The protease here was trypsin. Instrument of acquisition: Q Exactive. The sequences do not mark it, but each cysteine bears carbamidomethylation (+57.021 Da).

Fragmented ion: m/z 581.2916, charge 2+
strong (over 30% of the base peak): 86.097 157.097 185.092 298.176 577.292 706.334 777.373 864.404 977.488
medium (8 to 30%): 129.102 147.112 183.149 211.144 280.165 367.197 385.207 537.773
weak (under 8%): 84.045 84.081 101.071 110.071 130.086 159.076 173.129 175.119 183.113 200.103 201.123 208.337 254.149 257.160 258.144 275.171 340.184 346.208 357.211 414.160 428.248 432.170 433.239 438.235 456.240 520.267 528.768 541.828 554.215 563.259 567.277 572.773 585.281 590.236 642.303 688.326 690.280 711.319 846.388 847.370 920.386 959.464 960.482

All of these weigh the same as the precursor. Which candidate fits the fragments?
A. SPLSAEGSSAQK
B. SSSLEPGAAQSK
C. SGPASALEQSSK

A = SPLSAEGSSAQK. Per candidate, the matched b and y ions number 17 for A, 3 for B and 2 for C.

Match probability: 99%
Assignments:
84.045 E-H2O immonium
84.081 K-NH3 immonium
86.097 L/I immonium
101.071 Q immonium
129.102 y1-H2O
130.086 y1-NH3
147.112 y1
157.097 a2
159.076 int SA
173.129 int LS-CO
183.113 int LS-H2O
183.149 int PL-CO
185.092 b2
200.103 int AQ
201.123 int LS
211.144 int PL
257.160 y2-H2O
258.144 y2-NH3
275.171 y2
280.165 b3-H2O
298.176 b3
346.208 y3
357.211 a4
367.197 b4-H2O
385.207 b4
428.248 a5
433.239 y4
438.235 b5-H2O
456.240 b5
520.267 y5
528.768 y11-H2O²⁺
537.773 y11²⁺
567.277 b6-H2O
572.773 precursor-NH3²⁺
577.292 y6
585.281 b6
642.303 b7
688.326 y7-H2O
706.334 y7
777.373 y8
846.388 y9-H2O
847.370 y9-NH3
864.404 y9
977.488 y10